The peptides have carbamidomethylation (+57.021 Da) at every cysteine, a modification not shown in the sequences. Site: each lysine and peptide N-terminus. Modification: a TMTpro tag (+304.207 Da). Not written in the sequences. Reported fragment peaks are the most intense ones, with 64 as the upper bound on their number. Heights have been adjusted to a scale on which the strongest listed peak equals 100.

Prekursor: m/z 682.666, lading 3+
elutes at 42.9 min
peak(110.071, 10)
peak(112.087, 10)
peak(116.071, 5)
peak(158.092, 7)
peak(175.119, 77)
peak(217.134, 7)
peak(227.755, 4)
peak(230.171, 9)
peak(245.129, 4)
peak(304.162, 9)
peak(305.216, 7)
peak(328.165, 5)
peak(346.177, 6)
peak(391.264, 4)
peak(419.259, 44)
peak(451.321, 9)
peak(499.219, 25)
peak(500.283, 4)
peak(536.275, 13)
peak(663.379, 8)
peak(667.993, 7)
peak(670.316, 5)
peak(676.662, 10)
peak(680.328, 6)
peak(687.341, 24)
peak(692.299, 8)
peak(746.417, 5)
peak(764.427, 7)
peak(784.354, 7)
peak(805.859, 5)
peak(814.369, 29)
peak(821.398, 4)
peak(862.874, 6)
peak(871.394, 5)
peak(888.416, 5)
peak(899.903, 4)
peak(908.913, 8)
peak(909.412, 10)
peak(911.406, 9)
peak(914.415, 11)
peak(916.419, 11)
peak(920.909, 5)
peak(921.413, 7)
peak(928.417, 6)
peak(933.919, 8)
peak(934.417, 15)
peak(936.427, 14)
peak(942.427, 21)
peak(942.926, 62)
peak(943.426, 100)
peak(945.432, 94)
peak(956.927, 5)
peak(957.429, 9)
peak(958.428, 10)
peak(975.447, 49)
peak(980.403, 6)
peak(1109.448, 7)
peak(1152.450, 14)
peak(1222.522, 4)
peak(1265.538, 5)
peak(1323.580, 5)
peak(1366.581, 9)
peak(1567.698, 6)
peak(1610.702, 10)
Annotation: 175.12: y(1), 304.16: y(2), 687.34: y(6), 888.42: y(8), 975.45: y(9), 814.37: y(15)^2, 419.26: b(1), 663.38: b(3), 764.43: b(4), 158.09: y(1)-NH3, 670.32: y(6)-NH3, 784.35: y(7)-NH3, 871.39: y(8)-NH3, 957.43: y(9)-H2O, 958.43: y(9)-NH3, 1152.45: y(11)-NH3, 1265.54: y(12)-NH3, 1366.58: y(13)-NH3, 1610.70: y(15)-NH3, 805.86: y(15)-NH3^2, 746.42: b(4)-H2O, 391.26: a(1), 676.66: prec-H2O^3, 328.17: int. PFT-H2O, 346.18: int. PFT, 112.09: immonium R-NH3, 305.22: tag ion
Suggested sequence: NPFTLGDSSNPGQTER with a sodium ion in place of a proton (+21.982 Da); the site is not settled
Confidence: very likely, 90%
Protein match: Zinc finger protein ZPR1 (ZPR1, O75312)

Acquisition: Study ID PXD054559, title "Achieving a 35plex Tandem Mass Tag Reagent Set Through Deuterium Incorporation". The sample is from Homo sapiens. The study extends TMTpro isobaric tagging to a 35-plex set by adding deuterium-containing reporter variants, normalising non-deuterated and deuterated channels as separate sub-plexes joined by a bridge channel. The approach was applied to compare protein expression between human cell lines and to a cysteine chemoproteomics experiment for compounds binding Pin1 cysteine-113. Enzyme: trypsin. For these spectra the fragmentation method was HCD.